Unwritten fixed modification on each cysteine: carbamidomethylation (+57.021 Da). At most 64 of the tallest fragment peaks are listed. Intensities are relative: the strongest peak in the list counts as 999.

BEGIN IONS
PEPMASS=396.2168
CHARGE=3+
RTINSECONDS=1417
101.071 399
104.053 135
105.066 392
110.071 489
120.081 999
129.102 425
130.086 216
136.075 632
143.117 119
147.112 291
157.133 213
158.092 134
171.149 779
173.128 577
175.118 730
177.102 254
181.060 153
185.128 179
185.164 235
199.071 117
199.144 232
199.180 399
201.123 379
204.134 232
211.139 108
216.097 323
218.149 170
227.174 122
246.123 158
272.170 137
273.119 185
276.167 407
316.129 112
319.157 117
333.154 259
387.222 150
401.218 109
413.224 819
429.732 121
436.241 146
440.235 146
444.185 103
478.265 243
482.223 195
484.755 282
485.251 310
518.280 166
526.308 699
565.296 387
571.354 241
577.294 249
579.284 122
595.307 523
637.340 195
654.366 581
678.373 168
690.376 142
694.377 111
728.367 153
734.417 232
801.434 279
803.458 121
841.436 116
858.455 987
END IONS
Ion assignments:
- y1 +R, 175.118
- y2 +T, 276.167
- y3 +H, 413.224
- y4 +I, 526.308
- y5 +Q, 654.366
- y6 +F, 801.434
- y6^2+, 401.218
- y7 +G, 858.455
- y7^2+, 429.732
- b2 +LS, 201.123
- y1-NH3, 158.092
- y5-NH3, 637.340
- y7-NH3, 841.436
- y8-H2O^2+, 484.755
- y8-NH3^2+, 485.251
- a2, 173.128
- int. SQ, 216.097
- int. SQG, 273.119
- int. QGF, 333.154
- Imm-Q, 101.071
- Imm-H, 110.071
- Imm-F, 120.081
Top candidate: LSQGFQIHTR 99%
Mass error: +2.6 ppm; Backbone bonds with an ion: 8 of 9; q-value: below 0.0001; Neutral mass: 1185.629 Da; Stretches of unproven order: L1-S2

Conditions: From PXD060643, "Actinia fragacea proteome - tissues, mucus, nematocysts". Organism(s): Actinia fragacea. The sample: material: nematocysts; extract: SDT buffer protein extract, trypsin digest. The digest was prepared with trypsin. MS instrument: Q Exactive HF.